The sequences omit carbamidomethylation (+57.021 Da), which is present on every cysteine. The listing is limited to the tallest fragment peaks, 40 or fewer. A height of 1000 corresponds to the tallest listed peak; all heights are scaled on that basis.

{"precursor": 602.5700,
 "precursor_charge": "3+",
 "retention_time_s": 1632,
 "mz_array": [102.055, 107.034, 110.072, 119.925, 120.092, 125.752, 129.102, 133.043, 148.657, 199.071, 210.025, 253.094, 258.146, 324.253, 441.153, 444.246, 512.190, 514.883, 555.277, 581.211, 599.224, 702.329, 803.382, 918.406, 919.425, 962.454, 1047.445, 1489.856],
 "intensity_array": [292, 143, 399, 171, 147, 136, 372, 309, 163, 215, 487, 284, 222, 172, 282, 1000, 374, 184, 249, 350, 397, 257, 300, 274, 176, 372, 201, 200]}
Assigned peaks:
y4: 444.246
y6 +EE: 702.329
y7 +T: 803.382
y8 +D: 918.406
y9 +E: 1047.445
b2 +HD: 253.094
b4 +MG: 441.153
b5 +A: 512.190
b6 +S: 599.224
y1-H2O: 129.102
y2-H2O: 258.146
y5-H2O: 555.277
b6-H2O: 581.211
imm. E: 102.055
imm. H: 110.072
imm. C(cam): 133.043
Proposed sequence: HDMGASCEDTEEPAEK, 0.99
PTMs: only the fixed ones; Elemental formula: C70H108N20O32S2; Monoisotopic mass: 1804.6880 Da; Mass error: +0.1 ppm; Matched intensity: 68%; Cleavages seen: 9 of 15

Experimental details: The sample was digested using trypsin. Run on Q Exactive, fragmented with HCD.